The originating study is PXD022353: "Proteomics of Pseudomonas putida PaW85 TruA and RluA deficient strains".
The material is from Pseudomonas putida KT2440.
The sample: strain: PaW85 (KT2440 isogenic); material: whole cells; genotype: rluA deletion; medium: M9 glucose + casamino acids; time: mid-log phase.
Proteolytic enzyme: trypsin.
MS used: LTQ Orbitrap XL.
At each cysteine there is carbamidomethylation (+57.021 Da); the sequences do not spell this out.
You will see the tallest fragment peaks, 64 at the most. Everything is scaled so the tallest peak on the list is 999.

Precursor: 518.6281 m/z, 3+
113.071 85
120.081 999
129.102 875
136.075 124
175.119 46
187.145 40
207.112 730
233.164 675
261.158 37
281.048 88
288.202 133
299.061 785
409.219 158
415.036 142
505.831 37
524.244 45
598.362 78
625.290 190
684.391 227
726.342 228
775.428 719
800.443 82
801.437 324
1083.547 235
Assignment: KTIKPLFTTDFSR (near certain)
Modified residues: none; Theoretical neutral mass: 1552.8613 Da; Precursor mass error: +0.7 ppm; Backbone bonds with an ion: 6 of 12; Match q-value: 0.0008; Observed mass: 1552.862 Da; Order not fixed by the main ion series: K1-K4, P5-F7, F11-S12
Fragment annotation: {"120.081": "F immonium", "1083.547": "y9", "726.342": "y6", "625.290": "y5", "409.219": "y3", "175.119": "y1", "524.244": "y4"}